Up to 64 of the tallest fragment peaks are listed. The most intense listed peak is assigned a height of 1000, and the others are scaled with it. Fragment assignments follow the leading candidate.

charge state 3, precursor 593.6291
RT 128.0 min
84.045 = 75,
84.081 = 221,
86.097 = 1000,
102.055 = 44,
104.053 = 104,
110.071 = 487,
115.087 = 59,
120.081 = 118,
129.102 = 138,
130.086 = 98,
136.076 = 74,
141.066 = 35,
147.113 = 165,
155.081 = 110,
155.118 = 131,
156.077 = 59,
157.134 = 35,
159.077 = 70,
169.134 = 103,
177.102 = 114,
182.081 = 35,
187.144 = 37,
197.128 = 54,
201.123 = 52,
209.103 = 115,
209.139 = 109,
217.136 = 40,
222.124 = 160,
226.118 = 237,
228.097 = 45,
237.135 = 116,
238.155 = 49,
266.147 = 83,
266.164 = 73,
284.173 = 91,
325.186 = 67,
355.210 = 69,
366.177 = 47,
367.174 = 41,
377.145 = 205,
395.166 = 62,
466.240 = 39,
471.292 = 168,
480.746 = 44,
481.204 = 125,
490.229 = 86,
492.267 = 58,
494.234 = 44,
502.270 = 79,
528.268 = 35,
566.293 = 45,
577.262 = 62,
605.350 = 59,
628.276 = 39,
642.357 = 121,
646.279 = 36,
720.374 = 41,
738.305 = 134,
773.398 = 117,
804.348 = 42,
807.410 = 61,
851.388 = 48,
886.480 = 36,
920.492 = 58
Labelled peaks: 147.113 [y1], 471.292 [y4], 642.357 [y6], 773.398 [y7], 886.480 [y8], 377.145 [b3], 490.229 [b4], 577.262 [b5], 129.102 [y1-H2O], 130.086 [y1-NH3], 646.279 [b6-H2O], 804.348 [b8-H2O], 177.102 [a1], 325.186 [internal-PQV], 84.045 [imm(Q-NH3)], 84.081 [imm(K-NH3)], 86.097 [imm(L/I)], 104.053 [imm(M)], 120.081 [imm(F)]
Candidate: [+57.0215]-FGDLSSASAIMGNPQVK
P(correct): 0.60
Next best: FGD[+57.0215]LSSASAIMGNPQVK, probability 0.15
Localization is not certain.

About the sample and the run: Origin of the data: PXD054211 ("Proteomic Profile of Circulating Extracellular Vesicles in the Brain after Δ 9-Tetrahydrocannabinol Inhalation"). Organism(s): Rattus norvegicus. Conditions of this sample: strain: Wistar; material: cerebrospinal fluid extracellular vesicles; extract: size-exclusion EV isolation, RIPA lysis, tryptic digest. The digesting enzyme was trypsin. The instrument was Q Exactive HF-X.